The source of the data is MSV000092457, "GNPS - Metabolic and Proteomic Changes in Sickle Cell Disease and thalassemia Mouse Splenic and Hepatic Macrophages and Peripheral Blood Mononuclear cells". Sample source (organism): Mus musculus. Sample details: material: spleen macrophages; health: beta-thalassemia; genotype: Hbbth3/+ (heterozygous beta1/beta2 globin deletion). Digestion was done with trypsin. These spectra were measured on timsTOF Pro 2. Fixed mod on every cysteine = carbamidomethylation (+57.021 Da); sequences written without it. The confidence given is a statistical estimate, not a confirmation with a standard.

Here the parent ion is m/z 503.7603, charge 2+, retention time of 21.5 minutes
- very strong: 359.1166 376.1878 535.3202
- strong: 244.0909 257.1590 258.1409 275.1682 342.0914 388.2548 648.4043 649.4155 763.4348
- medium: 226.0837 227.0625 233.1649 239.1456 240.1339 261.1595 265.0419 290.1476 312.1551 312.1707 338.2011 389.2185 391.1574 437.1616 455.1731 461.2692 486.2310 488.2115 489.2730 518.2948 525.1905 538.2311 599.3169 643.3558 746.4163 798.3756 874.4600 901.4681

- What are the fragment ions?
  - 535.3202: y4
- 359.1166: b3
- 763.4348: y6
- 258.1409: y2-17
- 388.2548: y3
- 257.1590: y2-18
- 275.1682: y2
- 648.4043: y5
- 244.0909: b2
- 342.0914: b3-17
- 233.1649: int IF-28
- 518.2948: y4-17
- 261.1595: int IF
- 389.2185: int FIQ
- 227.0625: b2-17
- 455.1731: b4-17
- 226.0837: b2-18
- 874.4600: y7-17

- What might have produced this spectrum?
  DQDIFIQK
Certainty: 99%

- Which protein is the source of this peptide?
  Biliverdin reductase A (Blvra, Q9CY64), residues 253 to 260.

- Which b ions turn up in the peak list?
  b2 and b3.

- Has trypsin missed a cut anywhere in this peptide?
  Zero.